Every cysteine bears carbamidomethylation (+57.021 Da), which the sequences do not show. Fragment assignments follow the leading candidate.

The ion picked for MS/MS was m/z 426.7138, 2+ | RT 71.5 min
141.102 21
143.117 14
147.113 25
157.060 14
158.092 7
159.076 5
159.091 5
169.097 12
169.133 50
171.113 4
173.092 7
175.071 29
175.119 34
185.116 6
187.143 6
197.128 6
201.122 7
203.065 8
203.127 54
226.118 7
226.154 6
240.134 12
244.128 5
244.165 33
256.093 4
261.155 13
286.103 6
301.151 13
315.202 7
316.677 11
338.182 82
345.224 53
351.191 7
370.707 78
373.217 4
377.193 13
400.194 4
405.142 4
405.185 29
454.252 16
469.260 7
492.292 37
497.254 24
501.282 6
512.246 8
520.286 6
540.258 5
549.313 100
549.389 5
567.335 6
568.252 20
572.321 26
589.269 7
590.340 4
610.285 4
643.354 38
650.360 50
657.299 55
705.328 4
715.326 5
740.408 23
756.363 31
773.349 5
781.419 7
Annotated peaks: 175.12 is y1, 345.22 is y3, 492.29 is y4, 549.31 is y5, 650.36 is y6, 203.07 is b2, 158.09 is y1-NH3, 316.68 is y6-H2O++, 286.10 is b3-H2O, 175.07 is a2
Possible identities:
1) DSTGFGIR | very high
Formula: C36H57N11O13
Precursor error: -0.8 ppm
Share of listed intensity explained: 28%
Backbone bonds with an ion: 5 of 7
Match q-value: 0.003
Organism: Bdellovibrio bacteriovorus
Neutral mass: 851.413 Da
Order not shown by the fragments: D1-S2, G6-I7
Probable second peptide in the scan: IPAAWAPK (2+), giving 147.11 is y1, 244.17 is y2, 315.20 is y3, 501.28 is y4, 572.32 is y5, 643.35 is y6, 740.41 is y7

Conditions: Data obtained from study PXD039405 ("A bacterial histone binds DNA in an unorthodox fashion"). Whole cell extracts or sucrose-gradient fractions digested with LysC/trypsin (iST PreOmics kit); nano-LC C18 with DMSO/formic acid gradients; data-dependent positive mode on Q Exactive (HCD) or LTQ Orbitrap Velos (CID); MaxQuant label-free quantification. Experimental condition: organism: Bdellovibrio bacteriovorus; material: cells; extract: whole cell extract; method: Q Exactive, HCD, 120 min gradient. Enzyme used for proteolysis: trypsin. Fragmentation = HCD.